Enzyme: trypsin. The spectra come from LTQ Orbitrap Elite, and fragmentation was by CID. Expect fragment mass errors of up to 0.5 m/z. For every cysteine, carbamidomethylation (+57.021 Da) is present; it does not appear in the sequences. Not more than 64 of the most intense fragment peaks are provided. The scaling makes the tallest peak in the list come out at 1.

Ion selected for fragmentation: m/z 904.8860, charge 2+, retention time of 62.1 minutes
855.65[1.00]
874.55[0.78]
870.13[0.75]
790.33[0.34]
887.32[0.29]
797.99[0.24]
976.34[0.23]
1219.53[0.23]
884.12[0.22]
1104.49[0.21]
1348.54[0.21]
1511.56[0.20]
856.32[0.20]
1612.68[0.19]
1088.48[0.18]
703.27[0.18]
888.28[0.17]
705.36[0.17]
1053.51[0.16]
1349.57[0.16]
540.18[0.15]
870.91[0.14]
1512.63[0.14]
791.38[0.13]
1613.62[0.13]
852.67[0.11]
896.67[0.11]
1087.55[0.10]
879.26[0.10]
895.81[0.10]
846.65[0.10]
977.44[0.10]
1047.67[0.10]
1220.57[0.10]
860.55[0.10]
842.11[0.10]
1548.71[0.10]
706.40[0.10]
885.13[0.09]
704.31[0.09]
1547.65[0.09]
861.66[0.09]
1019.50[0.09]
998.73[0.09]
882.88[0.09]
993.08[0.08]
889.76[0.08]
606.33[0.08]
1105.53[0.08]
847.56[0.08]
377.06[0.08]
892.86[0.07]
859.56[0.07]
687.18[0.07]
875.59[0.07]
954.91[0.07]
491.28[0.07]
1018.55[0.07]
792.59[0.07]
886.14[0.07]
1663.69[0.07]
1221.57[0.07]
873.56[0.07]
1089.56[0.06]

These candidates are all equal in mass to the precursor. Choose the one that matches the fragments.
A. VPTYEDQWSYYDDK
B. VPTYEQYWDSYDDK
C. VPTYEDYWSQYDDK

A, peptide VPTYEDQWSYYDDK.

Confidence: almost certain
Annotation:
377.06 → y(3)
540.18 → y(4)
687.18 → b(6)-H2O
703.27 → y(5)
704.31 → y(5) 13C
705.36 → b(6)
706.40 → b(6) 13C
790.33 → y(6)
791.38 → y(6) 13C
797.99 → y(12)-H2O++
855.65 → y(13)++
895.81 → parent-H2O++
976.34 → y(7)
977.44 → y(7) 13C
1019.50 → b(8)
1088.48 → b(9)-H2O
1104.49 → y(8)
1105.53 → y(8) 13C
1219.53 → y(9)
1220.57 → y(9) 13C
1348.54 → y(10)
1349.57 → y(10) 13C
1511.56 → y(11)
1512.63 → y(11) 13C
1547.65 → b(12)
1548.71 → b(12) 13C
1612.68 → y(12)
1613.62 → y(12) 13C